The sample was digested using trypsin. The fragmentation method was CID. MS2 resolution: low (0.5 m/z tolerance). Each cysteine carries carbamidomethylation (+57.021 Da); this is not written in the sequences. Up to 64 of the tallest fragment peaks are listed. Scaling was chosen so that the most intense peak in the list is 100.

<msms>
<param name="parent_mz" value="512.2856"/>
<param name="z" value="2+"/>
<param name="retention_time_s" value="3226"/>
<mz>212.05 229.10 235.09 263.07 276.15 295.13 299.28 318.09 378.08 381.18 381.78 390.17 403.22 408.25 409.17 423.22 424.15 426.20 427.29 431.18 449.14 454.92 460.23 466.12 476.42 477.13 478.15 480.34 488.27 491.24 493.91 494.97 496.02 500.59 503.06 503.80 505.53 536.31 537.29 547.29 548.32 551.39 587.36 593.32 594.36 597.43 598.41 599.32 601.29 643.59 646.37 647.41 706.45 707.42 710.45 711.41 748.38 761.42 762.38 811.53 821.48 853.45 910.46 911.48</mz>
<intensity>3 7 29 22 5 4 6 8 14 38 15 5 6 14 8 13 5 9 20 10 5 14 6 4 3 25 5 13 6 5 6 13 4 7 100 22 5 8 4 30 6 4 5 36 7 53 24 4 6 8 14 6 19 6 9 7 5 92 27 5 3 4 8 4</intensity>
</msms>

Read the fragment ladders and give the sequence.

The precursor m/z of 512.2856 at charge 2+ translates to a neutral mass of 1022.557 Da.

Series: y; read from: C-terminus; start: water plus a proton (19.018):
y2 276.15: +257.13 = tentatively A + W, or C(+57.02) + P, or E + K/Q, or R + T, order unknown
y3 423.22: +147.07 = F
y4 536.31: +113.09 = L/I
y5 593.32: +57.01 = G
y6 706.45: +113.13 = L/I
y7 853.45: +147.00 = a gap consistent with F, or M(+15.99)
y8 910.46: +57.01 = G
From the last y ion to the whole peptide (MH+): 113.10 = L/I

b series, N-terminal residue first, counted from a proton (1.007):
b 318.09: +317.08 = tentatively M + W, order unknown
b 431.18: +113.09 = L/I
b 488.27: +57.09 = G
b 601.29: +113.02 = L/I
b 748.38: +147.09 = F
Between the last b ion and the whole peptide (MH+ - H2O): 257.17 = tentatively A + W, or C(+57.02) + P, or E + K/Q, or R + T, order unknown

These singly charged ions give only part of the sequence: LG[147.00 Da]LGLF[257.13 Da]. L stands for leucine or isoleucine, which have the same mass.

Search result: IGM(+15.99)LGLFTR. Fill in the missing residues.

Gap 147.00 -> M(+15.99) (147.035)
Gap 257.13 -> TR (257.149)
The peptide's calculated mass is 1022.558 Da.

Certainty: high
Assignments:
* 276.15 = y2
* 318.09 = b3
* 423.22 = y3
* 424.15 = y3 iso1
* 427.29 = y7^2
* 431.18 = b4
* 488.27 = b5
* 503.06 = parent-18^2
* 536.31 = y4
* 593.32 = y5
* 594.36 = y5 iso1
* 601.29 = b6
* 706.45 = y6
* 707.42 = y6 iso1
* 748.38 = b7
* 853.45 = y7
* 910.46 = y8
* 911.48 = y8 iso1